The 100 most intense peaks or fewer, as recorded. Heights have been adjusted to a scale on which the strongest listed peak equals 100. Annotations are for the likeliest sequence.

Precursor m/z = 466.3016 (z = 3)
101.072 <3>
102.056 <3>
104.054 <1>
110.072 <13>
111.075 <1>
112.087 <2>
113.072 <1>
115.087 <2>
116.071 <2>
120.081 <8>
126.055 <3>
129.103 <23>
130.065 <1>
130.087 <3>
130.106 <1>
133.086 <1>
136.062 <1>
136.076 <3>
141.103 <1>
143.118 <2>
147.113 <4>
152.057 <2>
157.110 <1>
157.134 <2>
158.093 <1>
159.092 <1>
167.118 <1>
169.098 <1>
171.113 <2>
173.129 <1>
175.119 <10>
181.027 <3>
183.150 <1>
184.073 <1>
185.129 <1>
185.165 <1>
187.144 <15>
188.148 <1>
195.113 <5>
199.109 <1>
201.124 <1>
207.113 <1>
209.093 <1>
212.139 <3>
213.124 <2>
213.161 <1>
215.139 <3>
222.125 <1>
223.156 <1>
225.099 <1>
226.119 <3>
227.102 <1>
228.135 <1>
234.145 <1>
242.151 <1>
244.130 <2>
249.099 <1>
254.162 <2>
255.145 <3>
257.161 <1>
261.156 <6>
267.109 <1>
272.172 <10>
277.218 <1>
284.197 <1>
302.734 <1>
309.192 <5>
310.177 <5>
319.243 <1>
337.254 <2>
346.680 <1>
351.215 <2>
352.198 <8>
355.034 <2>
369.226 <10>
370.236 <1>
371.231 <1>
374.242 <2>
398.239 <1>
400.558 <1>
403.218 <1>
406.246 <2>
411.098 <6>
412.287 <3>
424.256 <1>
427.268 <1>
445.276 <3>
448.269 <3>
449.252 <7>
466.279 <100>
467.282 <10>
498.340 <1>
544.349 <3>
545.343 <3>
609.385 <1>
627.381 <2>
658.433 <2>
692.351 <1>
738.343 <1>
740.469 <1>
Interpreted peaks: 147.113 is y1 +K | 261.156 is y2 +N | 374.242 is y3 +I | 445.276 is y4 +A | 544.349 is y5 +V | 215.139 is b2 +TL | 371.231 is b4 +GV | 627.381 is b6 +KQ | 740.469 is b7 +L | 129.103 is y1-H2O | 130.087 is y1-NH3 | 244.130 is y2-NH3 | 427.268 is y4-H2O | 187.144 is a2 | 101.072 is Q immonium | 130.106 is y1-H2O iso1 | 188.148 is a2 iso1
Proposed peptide: TLGVKQLIVAINK, probability 0.98
Monoisotopic mass: 1395.8813 Da
Precursor error: +1.2 ppm
Explained intensity: 20%
Bonds covered: 9 of 12
From protein: Elongation factor 1-alpha (tef-1, Q01372)
Location: 143-155
Organism: Neurospora crassa
Peptide ends: one end was not made by the enzyme
Stretches of unproven order: T1-L2, G3-V4, K5-Q6

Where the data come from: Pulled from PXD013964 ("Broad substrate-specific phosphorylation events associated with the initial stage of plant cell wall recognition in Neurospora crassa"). The sample analysed here came from Neurospora crassa. Protease for the digest: trypsin. Instrument of acquisition: Q Exactive.